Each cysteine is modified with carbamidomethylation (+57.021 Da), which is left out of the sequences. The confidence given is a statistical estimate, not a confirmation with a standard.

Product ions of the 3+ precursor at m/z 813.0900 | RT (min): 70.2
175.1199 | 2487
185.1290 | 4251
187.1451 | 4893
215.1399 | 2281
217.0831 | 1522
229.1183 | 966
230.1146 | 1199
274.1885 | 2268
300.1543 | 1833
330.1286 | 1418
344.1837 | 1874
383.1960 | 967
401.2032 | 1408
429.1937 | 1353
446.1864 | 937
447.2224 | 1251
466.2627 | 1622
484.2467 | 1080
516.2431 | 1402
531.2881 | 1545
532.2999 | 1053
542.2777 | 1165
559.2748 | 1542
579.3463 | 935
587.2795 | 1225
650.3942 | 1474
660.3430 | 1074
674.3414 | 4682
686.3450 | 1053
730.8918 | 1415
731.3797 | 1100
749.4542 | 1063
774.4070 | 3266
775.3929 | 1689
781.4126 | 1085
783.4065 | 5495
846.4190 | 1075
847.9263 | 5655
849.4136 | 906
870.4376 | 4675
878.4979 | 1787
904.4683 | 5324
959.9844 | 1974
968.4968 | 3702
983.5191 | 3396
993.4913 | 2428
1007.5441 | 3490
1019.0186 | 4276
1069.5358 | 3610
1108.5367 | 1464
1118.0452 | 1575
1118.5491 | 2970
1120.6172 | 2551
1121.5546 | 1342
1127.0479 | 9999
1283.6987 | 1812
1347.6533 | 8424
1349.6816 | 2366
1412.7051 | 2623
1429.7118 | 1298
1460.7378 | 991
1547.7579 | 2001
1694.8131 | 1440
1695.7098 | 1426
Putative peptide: unknown
Measured neutral mass: 2436.248 Da

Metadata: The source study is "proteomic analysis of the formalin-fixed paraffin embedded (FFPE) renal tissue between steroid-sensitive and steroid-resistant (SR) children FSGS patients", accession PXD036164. Organism of origin: Homo sapiens. Conditions of this sample: material: kidney biopsy, formalin-fixed paraffin-embedded; clinical group: focal segmental glomerulosclerosis (children). The enzyme used for digestion was trypsin. The measurements used Q Exactive HF as the mass spectrometer and HCD for fragmentation.